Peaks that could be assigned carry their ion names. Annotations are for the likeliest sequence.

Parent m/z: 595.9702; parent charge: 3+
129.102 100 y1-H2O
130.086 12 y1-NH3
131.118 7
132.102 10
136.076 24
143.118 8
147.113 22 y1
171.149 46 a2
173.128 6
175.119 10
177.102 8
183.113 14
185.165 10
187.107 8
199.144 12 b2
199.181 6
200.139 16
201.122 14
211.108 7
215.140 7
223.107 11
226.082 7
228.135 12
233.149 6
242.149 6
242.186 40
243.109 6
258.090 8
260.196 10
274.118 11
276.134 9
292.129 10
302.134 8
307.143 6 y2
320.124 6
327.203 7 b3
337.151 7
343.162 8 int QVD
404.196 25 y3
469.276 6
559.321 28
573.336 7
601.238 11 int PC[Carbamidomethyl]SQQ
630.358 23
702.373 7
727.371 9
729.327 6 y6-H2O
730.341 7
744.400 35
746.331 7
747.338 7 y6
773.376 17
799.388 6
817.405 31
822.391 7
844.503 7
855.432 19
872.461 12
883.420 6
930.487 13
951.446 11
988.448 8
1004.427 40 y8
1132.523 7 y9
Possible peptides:
1) VVQVDIKPC[Carbamidomethyl]SQQPC[Carbamidomethyl]K: 99%
Chemical formula: C75H128N22O24S2; Monoisotopic mass: 1784.8913 Da; Precursor mass error: -1.4 ppm; Intensity explained: 35%; Backbone bonds with an ion: 8 of 14; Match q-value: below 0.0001; Observed mass: 1784.889 Da; Order not shown by the fragments: V4-I6, P8-C9, S10-Q12

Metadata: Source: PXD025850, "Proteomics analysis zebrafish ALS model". Derived from Danio rerio. Digestion enzyme: trypsin. Tandem mass spectra were obtained on Q Exactive.